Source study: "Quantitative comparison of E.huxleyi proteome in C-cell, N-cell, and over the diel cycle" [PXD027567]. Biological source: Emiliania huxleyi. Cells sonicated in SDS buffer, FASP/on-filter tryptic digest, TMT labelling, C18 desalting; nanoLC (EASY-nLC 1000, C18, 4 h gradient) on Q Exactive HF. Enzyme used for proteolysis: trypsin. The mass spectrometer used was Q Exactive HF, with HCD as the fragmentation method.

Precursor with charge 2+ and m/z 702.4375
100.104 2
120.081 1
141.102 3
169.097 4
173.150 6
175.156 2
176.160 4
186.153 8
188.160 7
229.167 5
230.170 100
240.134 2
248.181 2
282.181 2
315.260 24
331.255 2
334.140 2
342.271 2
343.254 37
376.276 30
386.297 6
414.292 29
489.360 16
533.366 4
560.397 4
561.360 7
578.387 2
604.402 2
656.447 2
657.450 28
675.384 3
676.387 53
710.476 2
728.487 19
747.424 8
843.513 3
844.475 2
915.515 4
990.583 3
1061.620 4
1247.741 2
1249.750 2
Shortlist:
#1 (+229.16)-LAFDAPALK(+229.16) (very high)
Modified residues: a TMT 6/10/11-plex tag on the N-terminus and a TMT 6/10/11-plex tag on K9; Theoretical neutral mass: 1402.8590 Da; Cleavages seen: 8 of 8; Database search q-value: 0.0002
Explained peaks: 120.081 -> imm F, 141.102 -> int(AP-CO), 169.097 -> int(AP), 230.170 -> intact tag, 240.134 -> int(APA), 282.181 -> int(PAL), 315.260 -> a1, 334.140 -> int(AFD), 343.254 -> b1, 376.276 -> y1, 386.297 -> a2, 414.292 -> b2, 489.360 -> y2, 533.366 -> a3, 560.397 -> y3, 561.360 -> b3, 657.450 -> y4, 676.387 -> b4, 728.487 -> y5, 747.424 -> b5, 843.513 -> y6, 844.475 -> b6, 915.515 -> b7, 990.583 -> y7, 1061.620 -> y8